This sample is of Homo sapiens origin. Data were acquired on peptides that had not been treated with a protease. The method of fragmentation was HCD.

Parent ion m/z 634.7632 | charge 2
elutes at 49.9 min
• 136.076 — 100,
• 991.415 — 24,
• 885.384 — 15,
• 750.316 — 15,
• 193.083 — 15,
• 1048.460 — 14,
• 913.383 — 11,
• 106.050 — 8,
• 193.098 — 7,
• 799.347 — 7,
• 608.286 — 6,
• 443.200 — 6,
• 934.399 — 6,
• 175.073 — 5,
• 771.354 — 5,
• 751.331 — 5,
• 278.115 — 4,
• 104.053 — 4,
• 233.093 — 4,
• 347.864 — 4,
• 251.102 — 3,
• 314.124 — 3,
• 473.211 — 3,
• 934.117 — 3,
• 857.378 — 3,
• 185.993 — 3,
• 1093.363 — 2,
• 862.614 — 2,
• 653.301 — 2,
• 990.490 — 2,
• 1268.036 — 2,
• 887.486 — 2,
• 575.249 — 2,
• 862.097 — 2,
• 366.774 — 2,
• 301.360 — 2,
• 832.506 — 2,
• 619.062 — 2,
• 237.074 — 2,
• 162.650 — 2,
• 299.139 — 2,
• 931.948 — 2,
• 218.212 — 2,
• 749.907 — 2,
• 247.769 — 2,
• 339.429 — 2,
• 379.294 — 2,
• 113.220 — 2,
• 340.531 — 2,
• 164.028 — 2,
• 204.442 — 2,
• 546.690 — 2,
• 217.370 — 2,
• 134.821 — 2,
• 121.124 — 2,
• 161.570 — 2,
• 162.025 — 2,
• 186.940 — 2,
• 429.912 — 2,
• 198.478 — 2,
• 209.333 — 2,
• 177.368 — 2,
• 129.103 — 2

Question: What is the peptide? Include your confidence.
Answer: GGYGGSRDYYSS (0.99)

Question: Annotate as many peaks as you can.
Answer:
y1+: 106.050
imm Y: 136.076
y2-H2O+: 175.073
y2+: 193.083
internal-YS-H2O: 233.093
internal-YS: 251.102
b3+: 278.115
b8+: 750.316
a9+: 885.384
b9+: 913.383
y8+: 934.399
y9+: 991.415

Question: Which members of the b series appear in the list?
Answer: b3, b8 and b9.

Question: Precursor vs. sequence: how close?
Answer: The mass error is +1.0 ppm, as the calculated m/z is 634.7625.

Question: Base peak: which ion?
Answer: It is imm Y at m/z 136.076: the immonium ion of tyrosine.